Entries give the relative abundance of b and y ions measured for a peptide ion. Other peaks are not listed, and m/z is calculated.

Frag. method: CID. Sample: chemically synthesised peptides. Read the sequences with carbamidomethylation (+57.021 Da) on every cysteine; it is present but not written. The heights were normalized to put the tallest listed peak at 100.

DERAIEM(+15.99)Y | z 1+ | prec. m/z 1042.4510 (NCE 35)
401.178:3 b3
472.215:2 b4
585.299:4 b5
714.342:33 b6
798.381:13 y6
861.377:9 b7
927.424:100 y7

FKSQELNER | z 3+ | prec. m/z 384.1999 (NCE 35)
175.119:9 y1
209.606:3 y3++
246.134:2 b4++
266.148:10 y4++
276.171:9 b2
304.162:18 y2
310.656:22 b5++
330.669:2 y5++
363.203:4 b3
367.198:34 b6++
418.204:100 y3
424.219:4 b7++
438.215:16 y7++
488.740:3 b8++
491.261:6 b4
502.262:15 y8++
531.289:23 y4
620.304:20 b5
660.331:4 y5
733.388:2 b6

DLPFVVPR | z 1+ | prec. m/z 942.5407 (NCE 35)
473.239:1 b4
572.308:3 b5
671.376:1 b6
714.430:6 y6
827.514:100 y7

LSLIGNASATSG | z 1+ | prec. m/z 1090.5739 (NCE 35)
427.292:4 b4
484.313:2 b5
493.225:5 y6
598.356:8 b6
607.268:11 y7
664.290:18 y8
669.393:16 b7
756.425:6 b8
777.374:25 y9
827.462:33 b9
890.458:27 y10
928.510:46 b10
977.490:14 y11
1015.542:100 b11

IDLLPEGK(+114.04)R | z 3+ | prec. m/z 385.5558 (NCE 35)
175.119:3 y1
209.132:3 y2++
229.118:33 b2
237.643:8 y3++
342.202:28 b3
350.690:100 y5++
407.233:22 y6++
417.257:4 y2
455.286:21 b4
463.775:34 y7++
474.278:29 y3
521.288:38 y8++
552.339:8 b5
603.321:5 y4
681.382:2 b6
700.374:21 y5

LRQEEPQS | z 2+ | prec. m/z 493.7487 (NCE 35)
270.192:2 b2
331.161:53 y3
377.198:3 b6++
437.207:1 y7++
441.227:100 b7++
460.204:3 y4
527.294:6 b4
656.336:74 b5
717.305:2 y6
753.389:2 b6
881.448:2 b7

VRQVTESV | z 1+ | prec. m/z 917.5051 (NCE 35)
384.235:3 b3
483.304:1 b4
584.352:3 b5
662.336:2 y6
713.394:38 b6
800.426:8 b7
818.437:100 y7

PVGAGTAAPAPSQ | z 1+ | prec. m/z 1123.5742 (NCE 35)
325.187:2 b4
331.161:16 y3
382.208:1 b5
402.198:2 y4
483.256:6 b6
499.251:83 y5
554.293:8 b7
570.288:53 y6
625.330:74 b8
641.325:9 y7
722.383:10 b9
742.373:4 y8
793.420:100 b10
799.394:13 y9
870.432:5 y10
890.473:6 b11
927.453:36 y11
977.505:38 b12
1026.521:2 y12

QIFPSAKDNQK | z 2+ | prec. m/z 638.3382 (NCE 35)
242.150:11 b2
389.218:34 b3
444.233:31 y8++
504.241:9 y4
517.767:60 y9++
565.285:11 b10++
574.309:6 y10++
632.336:3 y5
703.373:6 y6
790.405:6 y7
887.462:100 b8
1034.526:43 y9
1129.564:6 b10

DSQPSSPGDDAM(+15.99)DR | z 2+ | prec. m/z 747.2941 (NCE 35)
290.146:2 y2
331.125:6 b3
428.178:2 b4
437.181:2 y3
446.677:2 y8++
490.193:2 y9++
508.218:3 y4
515.210:3 b5
582.235:99 y11++
602.242:21 b6
623.245:7 y5
646.265:16 y12++
689.781:3 y13++
738.272:15 y6
795.294:3 y7
871.343:2 b9
892.346:100 y8
979.379:19 y9
986.370:2 b10
1057.407:1 b11
1066.411:6 y10
1163.463:89 y11
1204.442:2 b12
1319.469:1 b13

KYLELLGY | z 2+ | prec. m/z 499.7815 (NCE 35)
182.081:36 y1
239.103:61 y2
292.166:3 b2
352.187:21 y3
405.250:19 b3
409.245:14 b7++
465.271:19 y4
534.292:19 b4
594.313:19 y5
647.376:26 b5
707.397:4 y6
760.460:100 b6
817.482:45 b7

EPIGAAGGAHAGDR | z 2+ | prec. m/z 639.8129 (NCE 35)
290.146:2 y2
340.187:2 b3
347.167:18 y3
370.675:4 y8++
397.208:3 b4
406.194:9 y9++
418.204:27 y4
441.712:9 y10++
468.245:6 b5
470.223:39 y11++
526.765:36 y12++
539.282:14 b6
555.263:30 y5
575.292:40 y13++
596.304:6 b7
626.300:7 y6
653.325:2 b8
683.322:26 y7
724.362:6 b9
740.343:100 y8
811.381:77 y9
861.421:6 b10
882.418:12 y10
932.458:5 b11
939.439:34 y11
989.480:1 b12
1052.523:6 y12
1104.507:10 b13